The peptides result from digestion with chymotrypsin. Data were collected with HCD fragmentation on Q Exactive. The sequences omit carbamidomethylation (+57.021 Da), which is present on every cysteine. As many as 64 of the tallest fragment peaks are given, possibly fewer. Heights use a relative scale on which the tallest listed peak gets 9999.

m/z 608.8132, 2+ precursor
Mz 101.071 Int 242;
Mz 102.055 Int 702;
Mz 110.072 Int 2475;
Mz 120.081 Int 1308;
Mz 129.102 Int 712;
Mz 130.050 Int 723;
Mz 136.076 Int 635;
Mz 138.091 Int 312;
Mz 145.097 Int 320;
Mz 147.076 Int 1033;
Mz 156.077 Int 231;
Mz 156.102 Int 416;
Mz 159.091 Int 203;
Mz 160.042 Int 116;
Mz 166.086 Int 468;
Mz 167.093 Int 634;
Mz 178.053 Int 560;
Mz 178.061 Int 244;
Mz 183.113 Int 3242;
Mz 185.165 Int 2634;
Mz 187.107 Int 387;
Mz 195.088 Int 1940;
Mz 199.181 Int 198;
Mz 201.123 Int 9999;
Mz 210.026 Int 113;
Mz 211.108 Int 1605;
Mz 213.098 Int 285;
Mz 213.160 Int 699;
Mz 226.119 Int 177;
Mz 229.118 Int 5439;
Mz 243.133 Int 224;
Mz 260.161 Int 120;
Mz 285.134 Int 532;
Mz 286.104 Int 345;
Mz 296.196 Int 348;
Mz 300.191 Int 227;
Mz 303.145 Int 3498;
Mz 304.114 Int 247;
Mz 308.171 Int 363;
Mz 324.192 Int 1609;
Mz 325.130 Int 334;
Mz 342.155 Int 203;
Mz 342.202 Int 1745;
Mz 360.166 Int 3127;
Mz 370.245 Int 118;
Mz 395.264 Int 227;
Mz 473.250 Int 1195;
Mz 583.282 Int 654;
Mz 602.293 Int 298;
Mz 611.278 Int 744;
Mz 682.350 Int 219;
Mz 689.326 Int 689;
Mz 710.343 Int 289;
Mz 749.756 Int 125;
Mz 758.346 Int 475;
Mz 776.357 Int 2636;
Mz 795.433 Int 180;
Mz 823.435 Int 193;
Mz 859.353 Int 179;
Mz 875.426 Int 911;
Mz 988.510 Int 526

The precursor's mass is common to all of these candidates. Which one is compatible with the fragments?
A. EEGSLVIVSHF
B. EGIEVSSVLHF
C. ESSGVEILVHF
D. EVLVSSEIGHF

D (EVLVSSEIGHF).

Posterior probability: 99%
Peak annotations: 166.086 y1+ +F; 303.145 y2+ +H; 360.166 y3+ +G; 473.250 y4+ +I; 602.293 y5+ +E; 689.326 y6+ +S; 776.357 y7+ +S; 875.426 y8+ +V; 988.510 y9+ +L; 229.118 b2+ +EV; 342.202 b3+ +L; 285.134 y2-H2O+; 342.155 y3-H2O+; 758.346 y7-H2O+; 211.108 b2-H2O+; 324.192 b3-H2O+; 102.055 a1+; 201.123 a2+; 167.093 int(GH-CO); 185.165 int(VL-CO); 187.107 int(VS); 195.088 int(GH); 213.160 int(VL); 243.133 int(EI); 286.104 int(SSE-H2O); 300.191 int(LVS); 304.114 int(SSE); 308.171 int(IGH); 110.072 Imm-H; 120.081 Imm-F